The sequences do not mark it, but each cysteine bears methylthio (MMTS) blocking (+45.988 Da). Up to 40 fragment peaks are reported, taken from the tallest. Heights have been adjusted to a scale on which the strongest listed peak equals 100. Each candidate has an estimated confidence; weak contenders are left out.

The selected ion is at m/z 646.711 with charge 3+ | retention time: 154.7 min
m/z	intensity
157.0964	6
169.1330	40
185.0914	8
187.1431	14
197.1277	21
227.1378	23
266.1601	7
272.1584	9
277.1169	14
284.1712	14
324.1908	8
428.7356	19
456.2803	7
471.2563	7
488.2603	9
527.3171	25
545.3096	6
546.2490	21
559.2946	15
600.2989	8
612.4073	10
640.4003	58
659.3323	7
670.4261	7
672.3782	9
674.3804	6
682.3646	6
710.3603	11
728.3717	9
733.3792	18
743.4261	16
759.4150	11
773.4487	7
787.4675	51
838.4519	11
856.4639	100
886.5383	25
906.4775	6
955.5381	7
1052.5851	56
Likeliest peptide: TVEGVKELIDEILAALPK
Probability: 0.60
Also possible: none
Neutral mass: 1937.111 Da
Identified fragments: 227.1378 = y2-NH3; 428.7356 = b8++; 612.4073 = y6; 838.4519 = b8-H2O; 856.4639 = b8

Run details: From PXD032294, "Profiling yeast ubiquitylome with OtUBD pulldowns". The sample was taken from Saccharomyces cerevisiae. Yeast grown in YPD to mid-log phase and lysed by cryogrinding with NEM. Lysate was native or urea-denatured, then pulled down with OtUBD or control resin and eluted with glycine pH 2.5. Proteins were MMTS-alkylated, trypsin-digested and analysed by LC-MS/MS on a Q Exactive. Sample conditions: material: whole cell lysate, affinity pulldown eluate; medium: YPD; time: mid-exponential phase. The digestion used trypsin. Mass spectrometer: Q Exactive.